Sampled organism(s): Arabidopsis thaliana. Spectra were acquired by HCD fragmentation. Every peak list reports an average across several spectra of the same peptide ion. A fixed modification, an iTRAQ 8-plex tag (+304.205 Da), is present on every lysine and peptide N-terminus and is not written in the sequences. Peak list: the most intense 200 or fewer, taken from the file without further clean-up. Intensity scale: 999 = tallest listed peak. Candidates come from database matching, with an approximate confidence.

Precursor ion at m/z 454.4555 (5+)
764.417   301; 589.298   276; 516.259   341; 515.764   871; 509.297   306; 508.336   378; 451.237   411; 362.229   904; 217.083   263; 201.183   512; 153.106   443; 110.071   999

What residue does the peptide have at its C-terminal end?
Lysine (K).

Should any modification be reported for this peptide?
No, there is none to report.

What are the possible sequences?
GFPGTHEFLLLDEGK
Est. probability: 99%

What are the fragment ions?
  110.07 imm(H)
  362.23 b1
  451.24 b6^2
  508.34 y2
  509.30 b2
  515.76 b7^2
  516.26 b7^2 iso1
  589.30 b8^2
  764.42 b5

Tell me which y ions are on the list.
y2.

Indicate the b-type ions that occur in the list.
b1, b2, b5, b6, b7 and b8.

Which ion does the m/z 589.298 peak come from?
The ion observed at m/z 589.298 is b8^2. It represents the first 8 residues (GFPGTHEF), charge 2+.